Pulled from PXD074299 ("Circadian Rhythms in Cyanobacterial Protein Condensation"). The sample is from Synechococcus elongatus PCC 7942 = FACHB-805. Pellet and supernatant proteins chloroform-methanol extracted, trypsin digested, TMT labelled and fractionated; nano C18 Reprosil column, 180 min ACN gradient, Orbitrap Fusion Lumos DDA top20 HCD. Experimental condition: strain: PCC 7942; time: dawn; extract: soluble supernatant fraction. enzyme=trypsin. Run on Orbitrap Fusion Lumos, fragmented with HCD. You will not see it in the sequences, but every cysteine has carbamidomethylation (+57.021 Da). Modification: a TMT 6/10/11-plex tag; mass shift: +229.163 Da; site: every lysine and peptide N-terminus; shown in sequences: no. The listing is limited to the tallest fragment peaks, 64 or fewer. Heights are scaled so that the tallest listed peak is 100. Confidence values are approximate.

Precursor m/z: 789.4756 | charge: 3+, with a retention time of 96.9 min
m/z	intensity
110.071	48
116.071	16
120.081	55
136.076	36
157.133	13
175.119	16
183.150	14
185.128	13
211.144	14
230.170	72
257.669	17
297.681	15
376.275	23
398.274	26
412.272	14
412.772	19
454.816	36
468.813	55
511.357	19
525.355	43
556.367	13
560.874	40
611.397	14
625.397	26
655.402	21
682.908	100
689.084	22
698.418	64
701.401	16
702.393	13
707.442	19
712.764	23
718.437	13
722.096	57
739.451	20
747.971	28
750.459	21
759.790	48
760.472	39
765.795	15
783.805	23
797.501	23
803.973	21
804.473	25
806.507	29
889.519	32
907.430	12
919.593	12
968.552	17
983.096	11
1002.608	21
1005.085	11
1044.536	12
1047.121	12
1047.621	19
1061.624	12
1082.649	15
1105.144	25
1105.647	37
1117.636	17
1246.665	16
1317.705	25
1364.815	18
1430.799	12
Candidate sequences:
1. AGRPLVIIAEDIEKEALA: 99%
Elemental formula: C101[13C]8H186N24[15N]2O31; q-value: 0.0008; Observed mass: 2365.405 Da; Cleavage: one end was not made by the enzyme; Order not shown by the fragments: A1-G2, P4-V6, K14-E15, L17-A18
What each peak is:
760.472,y(5)
889.519,y(6)
1002.608,y(7)
1117.636,y(8)
1246.665,y(9)
1317.705,y(10)
1430.799,y(11)
1005.085,y(16) 2+
257.669,b(3) 2+
412.272,b(6) 2+
468.813,b(7) 2+
525.355,b(8) 2+
560.874,b(9) 2+
625.397,b(10) 2+
1364.815,b(11)
682.908,b(11) 2+
739.451,b(12) 2+
803.973,b(13) 2+
1047.121,b(15) 2+
1082.649,b(16) 2+
185.128,y(2)-H2O
297.681,b(4)-NH3 2+
707.442,b(5)-NH3
806.507,b(6)-NH3
919.593,b(7)-NH3
783.805,precursor-NH3 3+
183.150,PL-CO internal
211.144,PL internal
230.170,cleaved tag
804.473,b(13) 2+ iso1
1047.621,b(15) 2+ iso1